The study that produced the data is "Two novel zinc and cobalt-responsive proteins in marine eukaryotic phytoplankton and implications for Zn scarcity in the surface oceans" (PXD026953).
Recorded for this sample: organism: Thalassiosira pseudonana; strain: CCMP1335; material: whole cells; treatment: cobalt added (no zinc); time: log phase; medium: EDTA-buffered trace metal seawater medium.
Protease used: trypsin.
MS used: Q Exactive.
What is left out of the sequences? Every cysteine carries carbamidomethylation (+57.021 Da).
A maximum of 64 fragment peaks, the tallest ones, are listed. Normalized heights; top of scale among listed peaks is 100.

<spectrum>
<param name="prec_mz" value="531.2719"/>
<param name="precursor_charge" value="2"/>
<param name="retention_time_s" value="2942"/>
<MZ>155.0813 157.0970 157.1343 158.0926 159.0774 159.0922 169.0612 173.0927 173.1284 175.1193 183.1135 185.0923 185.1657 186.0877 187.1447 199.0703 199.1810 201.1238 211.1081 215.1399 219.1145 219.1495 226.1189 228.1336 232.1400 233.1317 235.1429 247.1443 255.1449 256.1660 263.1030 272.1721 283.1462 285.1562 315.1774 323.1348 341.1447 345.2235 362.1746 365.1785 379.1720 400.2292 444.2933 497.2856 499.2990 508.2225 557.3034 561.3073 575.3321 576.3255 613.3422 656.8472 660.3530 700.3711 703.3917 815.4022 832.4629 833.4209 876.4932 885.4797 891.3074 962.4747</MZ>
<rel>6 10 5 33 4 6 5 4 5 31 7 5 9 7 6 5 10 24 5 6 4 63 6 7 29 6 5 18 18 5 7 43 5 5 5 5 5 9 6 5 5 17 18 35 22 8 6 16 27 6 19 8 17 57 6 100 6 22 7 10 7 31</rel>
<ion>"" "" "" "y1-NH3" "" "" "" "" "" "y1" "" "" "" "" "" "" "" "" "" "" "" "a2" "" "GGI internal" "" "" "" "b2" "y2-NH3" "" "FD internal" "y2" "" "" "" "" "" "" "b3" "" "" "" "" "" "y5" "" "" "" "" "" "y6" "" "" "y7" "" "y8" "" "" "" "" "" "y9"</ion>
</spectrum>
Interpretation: VFDSNGGIPR 99%
Monoisotopic mass: 1060.5302 Da
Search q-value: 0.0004
Observed mass: 1060.529 Da
Order taken from the database: G6-I8